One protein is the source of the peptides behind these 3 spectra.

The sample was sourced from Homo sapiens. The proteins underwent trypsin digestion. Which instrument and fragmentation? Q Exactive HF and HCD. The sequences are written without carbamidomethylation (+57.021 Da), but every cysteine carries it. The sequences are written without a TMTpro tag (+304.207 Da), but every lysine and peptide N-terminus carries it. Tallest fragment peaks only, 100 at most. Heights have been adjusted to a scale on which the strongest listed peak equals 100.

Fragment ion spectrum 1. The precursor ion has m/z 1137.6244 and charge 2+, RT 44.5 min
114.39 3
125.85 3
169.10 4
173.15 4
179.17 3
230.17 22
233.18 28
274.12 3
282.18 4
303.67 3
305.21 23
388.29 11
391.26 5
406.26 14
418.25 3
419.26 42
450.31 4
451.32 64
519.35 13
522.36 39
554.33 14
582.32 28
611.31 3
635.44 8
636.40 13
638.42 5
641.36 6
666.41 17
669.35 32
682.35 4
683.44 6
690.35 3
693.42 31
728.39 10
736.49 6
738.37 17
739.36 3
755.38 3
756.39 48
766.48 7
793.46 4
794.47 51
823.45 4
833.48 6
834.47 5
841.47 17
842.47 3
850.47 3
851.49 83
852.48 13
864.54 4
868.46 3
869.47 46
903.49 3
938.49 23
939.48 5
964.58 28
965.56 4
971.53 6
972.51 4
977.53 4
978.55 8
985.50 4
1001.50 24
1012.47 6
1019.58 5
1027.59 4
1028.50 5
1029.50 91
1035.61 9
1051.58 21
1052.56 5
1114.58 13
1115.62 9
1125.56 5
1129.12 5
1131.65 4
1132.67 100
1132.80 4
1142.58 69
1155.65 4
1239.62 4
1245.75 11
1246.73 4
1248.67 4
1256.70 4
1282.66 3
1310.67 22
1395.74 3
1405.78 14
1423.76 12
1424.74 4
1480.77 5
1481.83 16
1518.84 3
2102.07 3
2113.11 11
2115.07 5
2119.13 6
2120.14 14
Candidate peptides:
  NYSSICLPAIGTGNAK, probability 0.99
Fragment matches:
y1	451.32
y2	522.36
y3	636.40
y4	693.42
y5	794.47
y6	851.49
y7	964.58
y8	1035.61
y9	1132.67
y10	1245.75
y11	1405.78
b1	419.26
b2	582.32
b3	669.35
b4	756.39
b5	869.47
b6	1029.50
b7	1142.58
b9	1310.67
b10	1423.76
b11	1480.77
y6-H2O	833.48
y6-NH3	834.47
b4-H2O	738.37
b4-NH3	739.36
b6-NH3	1012.47
b7-NH3	1125.56
a1	391.26
a2	554.33
a3	641.36
a4	728.39
a5	841.47
a6	1001.50
prec-NH3^2+	1129.12
int(PA)	169.10
int(IC)	274.12
int(LPA)	282.18
intact tag	305.21

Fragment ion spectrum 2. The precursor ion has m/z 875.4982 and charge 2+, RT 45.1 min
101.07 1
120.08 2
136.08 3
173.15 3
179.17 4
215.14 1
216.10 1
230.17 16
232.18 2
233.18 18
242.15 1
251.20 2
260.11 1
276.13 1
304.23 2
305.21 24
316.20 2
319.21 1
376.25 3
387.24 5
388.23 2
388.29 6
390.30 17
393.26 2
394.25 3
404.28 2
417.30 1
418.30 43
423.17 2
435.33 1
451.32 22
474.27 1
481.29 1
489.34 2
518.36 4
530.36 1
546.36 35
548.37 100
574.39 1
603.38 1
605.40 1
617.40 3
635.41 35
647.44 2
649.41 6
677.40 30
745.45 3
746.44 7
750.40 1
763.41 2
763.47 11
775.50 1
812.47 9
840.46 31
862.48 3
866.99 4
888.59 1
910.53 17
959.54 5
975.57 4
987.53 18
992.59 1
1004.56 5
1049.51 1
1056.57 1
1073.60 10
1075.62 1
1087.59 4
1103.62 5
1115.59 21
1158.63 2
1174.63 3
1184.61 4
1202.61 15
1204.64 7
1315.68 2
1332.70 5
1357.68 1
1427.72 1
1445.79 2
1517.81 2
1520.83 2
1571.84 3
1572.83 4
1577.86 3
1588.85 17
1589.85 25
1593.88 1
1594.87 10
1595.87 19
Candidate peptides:
  LQMYFQSPK, probability 0.99
Fragment matches:
y1	451.32
y2	548.37
y3	635.41
y4	763.47
y5	910.53
y6	1073.60
y7	1204.64
y8	1332.70
b1	418.30
b2	546.36
b3	677.40
b4	840.46
b5	987.53
b6	1115.59
b7	1202.61
y2-H2O	530.36
y3-H2O	617.40
y4-H2O	745.45
y4-NH3	746.44
y6-NH3	1056.57
y8-NH3	1315.68
b7-H2O	1184.61
a1	390.30
a2	518.36
a3	649.41
a4	812.47
a5	959.54
a6	1087.59
a7	1174.63
prec-NH3^2+	866.99
int(QS)	216.10
int(QM)	260.11
int(FQ)	276.13
int(QMY)	423.17
imm. Q	101.07
imm. F	120.08
imm. Y	136.08
intact tag	305.21

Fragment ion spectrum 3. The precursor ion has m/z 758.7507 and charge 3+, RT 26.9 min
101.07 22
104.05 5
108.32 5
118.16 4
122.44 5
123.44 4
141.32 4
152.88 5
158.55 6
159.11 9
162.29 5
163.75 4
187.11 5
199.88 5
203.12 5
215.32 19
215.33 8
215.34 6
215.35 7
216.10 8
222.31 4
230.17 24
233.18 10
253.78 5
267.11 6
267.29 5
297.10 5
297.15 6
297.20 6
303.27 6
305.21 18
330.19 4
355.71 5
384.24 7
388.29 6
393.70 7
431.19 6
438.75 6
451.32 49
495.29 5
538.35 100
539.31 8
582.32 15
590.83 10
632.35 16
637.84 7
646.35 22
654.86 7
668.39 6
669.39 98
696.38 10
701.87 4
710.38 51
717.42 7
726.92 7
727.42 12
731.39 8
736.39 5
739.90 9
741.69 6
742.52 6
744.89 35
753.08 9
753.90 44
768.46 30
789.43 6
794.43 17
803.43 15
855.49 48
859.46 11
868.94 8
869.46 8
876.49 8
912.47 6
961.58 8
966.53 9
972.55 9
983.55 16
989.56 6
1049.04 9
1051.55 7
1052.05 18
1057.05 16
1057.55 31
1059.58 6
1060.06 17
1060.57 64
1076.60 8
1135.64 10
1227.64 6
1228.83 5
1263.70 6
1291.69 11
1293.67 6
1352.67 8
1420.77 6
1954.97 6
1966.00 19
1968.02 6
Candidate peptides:
  REGTQLSSQQSVMSK, probability 0.99
Fragment matches:
y1	451.32
y2	538.35
y3	669.39
y4	768.46
y5	855.49
y6	983.55
b5	876.49
b5^2+	438.75
b6	989.56
b6^2+	495.29
b7	1076.60
b8^2+	582.32
b9	1291.69
b9^2+	646.35
b10^2+	710.38
b11^2+	753.90
b12^2+	803.43
b13^2+	868.94
b14^2+	912.47
y6-NH3	966.53
b5-NH3	859.46
b6-NH3	972.55
b7-NH3	1059.58
b9-NH3^2+	637.84
b10-NH3^2+	701.87
b11-H2O^2+	744.89
b12-H2O^2+	794.43
a6	961.58
a9	1263.70
prec-NH3^3+	753.08
int(SV-CO)	159.11
int(SV)	187.11
int(SQ)	216.10
int(SSQQ)	431.19
imm. Q	101.07
imm. M	104.05
intact tag	305.21

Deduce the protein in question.
Protein mono-ADP-ribosyltransferase PARP14 (PARP14, Q460N5).